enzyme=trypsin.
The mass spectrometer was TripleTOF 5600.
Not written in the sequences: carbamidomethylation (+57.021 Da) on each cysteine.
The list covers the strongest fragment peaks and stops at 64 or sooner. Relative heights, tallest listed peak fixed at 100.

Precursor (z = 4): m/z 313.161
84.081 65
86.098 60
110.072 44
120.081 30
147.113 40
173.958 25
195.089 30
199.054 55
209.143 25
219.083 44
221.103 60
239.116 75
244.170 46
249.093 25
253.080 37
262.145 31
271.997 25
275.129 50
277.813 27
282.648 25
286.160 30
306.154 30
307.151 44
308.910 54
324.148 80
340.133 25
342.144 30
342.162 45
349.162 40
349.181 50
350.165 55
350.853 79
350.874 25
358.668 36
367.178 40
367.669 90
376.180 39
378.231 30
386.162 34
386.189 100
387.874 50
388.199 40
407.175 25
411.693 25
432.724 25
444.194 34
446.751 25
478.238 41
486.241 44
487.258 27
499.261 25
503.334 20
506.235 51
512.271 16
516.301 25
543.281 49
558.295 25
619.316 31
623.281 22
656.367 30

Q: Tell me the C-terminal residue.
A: Lysine, written K.

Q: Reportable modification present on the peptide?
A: No, nothing to report.

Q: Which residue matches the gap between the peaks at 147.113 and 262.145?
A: The gap is 115.032, which matches aspartate (D), residue mass 115.027.

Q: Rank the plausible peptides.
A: HTFLQHHSDK (very likely)

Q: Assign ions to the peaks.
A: 84.081 immonium K-NH3 | 86.098 immonium L/I | 110.072 immonium H | 120.081 immonium F | 147.113 y1 | 221.103 b2-H2O | 239.116 b2 | 262.145 y2 | 367.178 y6-H2O 2+ | 367.669 y6-NH3 2+ | 376.180 y6 2+ | 386.189 b3 | 432.724 y7 2+ | 486.241 y4 | 499.261 b4 | 623.281 y5

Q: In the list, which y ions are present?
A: y1, y2, y4, y5, y6 and y7.